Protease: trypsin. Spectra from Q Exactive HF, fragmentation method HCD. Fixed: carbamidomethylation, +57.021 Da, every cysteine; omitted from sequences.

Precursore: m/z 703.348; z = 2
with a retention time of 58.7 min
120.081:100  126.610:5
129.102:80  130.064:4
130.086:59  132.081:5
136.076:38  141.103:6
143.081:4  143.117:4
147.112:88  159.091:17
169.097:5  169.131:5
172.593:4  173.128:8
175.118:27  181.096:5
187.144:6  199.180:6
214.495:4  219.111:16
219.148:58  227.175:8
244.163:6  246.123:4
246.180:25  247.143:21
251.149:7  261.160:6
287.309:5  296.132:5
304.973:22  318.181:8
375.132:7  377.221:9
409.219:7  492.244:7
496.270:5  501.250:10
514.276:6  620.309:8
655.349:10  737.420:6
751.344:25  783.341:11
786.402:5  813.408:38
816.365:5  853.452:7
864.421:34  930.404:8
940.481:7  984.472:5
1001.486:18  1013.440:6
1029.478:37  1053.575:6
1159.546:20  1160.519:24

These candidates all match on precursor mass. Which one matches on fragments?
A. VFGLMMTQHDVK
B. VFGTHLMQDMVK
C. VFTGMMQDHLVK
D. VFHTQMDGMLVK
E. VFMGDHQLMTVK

Best fit: B
Totals of matched b and y ions: 5 for A, 15 for B, 7 for C, 5 for D and 5 for E.

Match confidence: 99%
Interpreted peaks:
mz,ion
120.081,immonium F
129.102,y1-H2O
130.086,y1-NH3
147.112,y1
219.148,a2
246.180,y2
247.143,b2
251.149,int. HL
296.132,int. GTH
375.132,int. MQD
377.221,y3
409.219,int. GTHL
492.244,y4
501.250,y8(2+)
620.309,y5
655.349,b6
751.344,y6
786.402,b7
864.421,y7
1001.486,y8
1029.478,b9
1159.546,y10
1160.519,b10